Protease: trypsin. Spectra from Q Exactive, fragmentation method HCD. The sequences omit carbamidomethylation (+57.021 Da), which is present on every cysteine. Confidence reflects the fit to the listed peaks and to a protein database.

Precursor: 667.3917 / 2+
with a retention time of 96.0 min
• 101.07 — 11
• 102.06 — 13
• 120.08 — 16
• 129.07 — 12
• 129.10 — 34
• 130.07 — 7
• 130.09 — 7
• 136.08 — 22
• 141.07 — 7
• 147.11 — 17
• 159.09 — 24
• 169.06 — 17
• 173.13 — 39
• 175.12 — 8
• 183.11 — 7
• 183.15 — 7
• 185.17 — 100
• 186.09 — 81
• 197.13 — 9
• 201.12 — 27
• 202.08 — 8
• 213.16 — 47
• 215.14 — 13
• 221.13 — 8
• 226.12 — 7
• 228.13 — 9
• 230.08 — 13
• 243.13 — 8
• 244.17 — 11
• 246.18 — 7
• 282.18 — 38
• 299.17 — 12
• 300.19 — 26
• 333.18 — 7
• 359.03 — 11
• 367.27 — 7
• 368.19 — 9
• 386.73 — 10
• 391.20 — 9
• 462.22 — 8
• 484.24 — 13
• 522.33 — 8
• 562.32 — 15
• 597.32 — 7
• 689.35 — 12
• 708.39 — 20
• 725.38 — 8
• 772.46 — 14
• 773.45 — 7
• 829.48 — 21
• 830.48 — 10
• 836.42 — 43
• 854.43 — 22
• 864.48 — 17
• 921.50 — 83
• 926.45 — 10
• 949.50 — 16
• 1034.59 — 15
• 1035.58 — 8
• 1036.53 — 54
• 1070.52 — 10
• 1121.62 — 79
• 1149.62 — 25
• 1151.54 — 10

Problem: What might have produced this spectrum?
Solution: VISIGGVGEYIVK
Match confidence: near certain, 99%

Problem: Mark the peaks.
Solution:
m/z 102.06: Imm-E
m/z 129.10: y1-H2O+
m/z 130.09: y1-NH3+
m/z 136.08: Imm-Y
m/z 147.11: y1+
m/z 185.17: a2+
m/z 213.16: b2+
m/z 228.13: internal-IGG
m/z 246.18: y2+
m/z 282.18: b3-H2O+
m/z 300.19: b3+
m/z 522.33: y4+
m/z 708.39: y6+
m/z 864.48: y8+
m/z 921.50: y9+
m/z 1034.59: y10+
m/z 1121.62: y11+
Apparently also in the isolation window: GQISIFNIEDAK, charge 2, m/z 667.85; its peaks: b2+ 186.09, b3+ 299.17, y3+ 333.18, y4+ 462.22, y6+ 689.35, y7+ 836.42, y8+ 949.50, y9+ 1036.53, y10+ 1149.62